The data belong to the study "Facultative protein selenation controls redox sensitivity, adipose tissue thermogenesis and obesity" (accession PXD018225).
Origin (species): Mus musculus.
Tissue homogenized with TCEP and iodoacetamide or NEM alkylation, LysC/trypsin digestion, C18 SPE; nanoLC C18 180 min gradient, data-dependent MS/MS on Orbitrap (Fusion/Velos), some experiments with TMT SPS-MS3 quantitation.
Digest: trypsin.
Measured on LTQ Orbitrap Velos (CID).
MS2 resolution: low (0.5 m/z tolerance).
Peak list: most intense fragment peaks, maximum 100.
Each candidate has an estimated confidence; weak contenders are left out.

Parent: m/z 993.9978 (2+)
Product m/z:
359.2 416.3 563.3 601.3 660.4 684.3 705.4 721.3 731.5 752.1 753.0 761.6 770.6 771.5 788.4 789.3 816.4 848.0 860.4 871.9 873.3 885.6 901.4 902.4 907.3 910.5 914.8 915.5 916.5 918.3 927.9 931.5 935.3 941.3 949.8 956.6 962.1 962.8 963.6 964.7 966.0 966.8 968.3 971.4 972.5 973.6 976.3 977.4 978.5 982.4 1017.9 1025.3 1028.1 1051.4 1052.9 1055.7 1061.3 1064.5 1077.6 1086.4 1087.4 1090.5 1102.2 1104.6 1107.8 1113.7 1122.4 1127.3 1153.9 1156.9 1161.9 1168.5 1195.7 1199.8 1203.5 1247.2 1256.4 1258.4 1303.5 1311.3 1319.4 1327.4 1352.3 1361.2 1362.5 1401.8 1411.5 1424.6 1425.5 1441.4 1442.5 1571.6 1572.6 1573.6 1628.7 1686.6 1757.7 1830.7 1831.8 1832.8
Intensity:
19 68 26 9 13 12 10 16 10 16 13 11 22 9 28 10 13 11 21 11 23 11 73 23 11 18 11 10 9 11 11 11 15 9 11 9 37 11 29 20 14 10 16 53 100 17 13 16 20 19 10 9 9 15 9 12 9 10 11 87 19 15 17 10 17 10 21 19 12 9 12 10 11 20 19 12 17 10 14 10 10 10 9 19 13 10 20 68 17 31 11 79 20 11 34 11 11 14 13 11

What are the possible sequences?
[+229.1629]-ADFPAGIPEC[+125.0477]GTDALR
Confidence: almost certain
Lower-ranked matches: -

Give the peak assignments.
359.2 y3
416.3 b2
563.3 b3
660.4 b4
731.5 b5
788.4 b6
789.3 b6 13C
860.4 y7
901.4 b7
902.4 b7 13C
971.4 y8-H2O
1086.4 y9
1087.4 y9 13C
1424.6 y13
1425.5 y13 13C
1571.6 y14
1572.6 y14 13C
1628.7 b13
1686.6 y15

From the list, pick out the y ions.
y3, y7, y9, y13, y14 and y15.

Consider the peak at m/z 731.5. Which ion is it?
The peak at m/z 731.5 is the ion b5, which here means the first 5 residues (ADFPA), charge 1+.

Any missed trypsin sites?
No site was missed.

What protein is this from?
Valine--tRNA ligase (Vars1, Q9Z1Q9), residues 907 to 922.